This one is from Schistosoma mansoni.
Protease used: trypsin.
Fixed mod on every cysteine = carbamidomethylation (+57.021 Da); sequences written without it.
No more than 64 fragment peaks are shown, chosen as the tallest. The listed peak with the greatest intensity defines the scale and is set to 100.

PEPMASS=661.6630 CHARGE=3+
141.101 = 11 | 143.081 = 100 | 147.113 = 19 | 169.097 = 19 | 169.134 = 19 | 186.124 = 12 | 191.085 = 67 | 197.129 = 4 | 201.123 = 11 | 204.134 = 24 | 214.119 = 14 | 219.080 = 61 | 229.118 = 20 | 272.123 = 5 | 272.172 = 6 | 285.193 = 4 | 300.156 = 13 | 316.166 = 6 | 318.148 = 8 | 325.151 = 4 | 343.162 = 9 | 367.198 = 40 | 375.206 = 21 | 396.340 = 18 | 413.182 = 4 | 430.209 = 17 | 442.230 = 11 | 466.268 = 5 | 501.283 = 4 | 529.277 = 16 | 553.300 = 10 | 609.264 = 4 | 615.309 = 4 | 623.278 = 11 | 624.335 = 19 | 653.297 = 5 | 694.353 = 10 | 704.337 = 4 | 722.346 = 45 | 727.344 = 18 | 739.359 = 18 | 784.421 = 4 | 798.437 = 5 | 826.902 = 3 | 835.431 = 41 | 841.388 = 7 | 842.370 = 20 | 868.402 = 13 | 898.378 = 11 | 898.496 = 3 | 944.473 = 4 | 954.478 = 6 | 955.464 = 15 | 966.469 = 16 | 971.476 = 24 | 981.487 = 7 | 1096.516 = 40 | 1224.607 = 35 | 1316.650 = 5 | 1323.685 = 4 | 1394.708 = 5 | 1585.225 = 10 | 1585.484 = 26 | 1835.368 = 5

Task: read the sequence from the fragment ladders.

The precursor sits at m/z 661.6630 with charge 3+, so the neutral mass is 1981.967 Da.

y series (read from the C-terminus; start 19.018, water plus a proton):
y1 147.113: +128.095 = K
y2 204.134: +57.021 = G
y3 367.198: +163.064 = Y
y4 466.268: +99.070 = V
y5 553.300: +87.032 = S
y6 624.335: +71.035 = A
y7 739.359: +115.024 = D
y8 868.402: +129.043 = E
y9 981.487: +113.085 = L/I
y10 1096.516: +115.029 = D
y11 1224.607: +128.091 = K
y12 1323.685: +99.078 = V
y13 1394.708: +71.023 = A
Delta mass, final y ion to intact peptide (MH+): 588.27 = a gap, left open

b ions, from the N-terminus, starting at a proton (1.007):
b2 219.080: +218.073 = a gap, perhaps A + M(+15.99), or M + S
b3 318.148: +99.068 = V

Across the two ladders, b 318.148 to the complement of y 1394.708: 271.13 = a gap, perhaps D + R

Combined: (218.073 Da)V(271.13 Da)AVKDLEDASVYGK. These steps give only the mass of each gap. Any L could be I.

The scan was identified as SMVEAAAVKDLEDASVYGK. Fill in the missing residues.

Gap 218.073 -> SM (218.073)
Gap 271.13 -> EAA (271.117)
Whole peptide: calculated 1981.967 Da, measured 1981.967.

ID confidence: almost certain, 99%
Ions assigned: 147.113 is y1 +K, 204.134 is y2 +G, 367.198 is y3 +Y, 466.268 is y4 +V, 553.300 is y5 +S, 624.335 is y6 +A, 739.359 is y7 +D, 868.402 is y8 +E, 981.487 is y9 +L, 1096.516 is y10 +D, 1224.607 is y11 +K, 1323.685 is y12 +V, 1394.708 is y13 +A, 219.080 is b2 +SM, 318.148 is b3 +V, 186.124 is y2-H2O, 191.085 is a2, 143.081 is int AA, 201.123 is int VE-CO, 214.119 is int AAA, 229.118 is int VE, 272.123 is int EAA, 300.156 is int VEA, 343.162 is int EAAA
Probable co-eluting peptide: LAGHEDVIMPVPAFNVINGGSHAGNK [z=4] - 623.278 is b6, 722.346 is b7, 727.344 is y8, 835.431 is b8, 841.388 is y9, 954.478 is y10, 966.469 is b9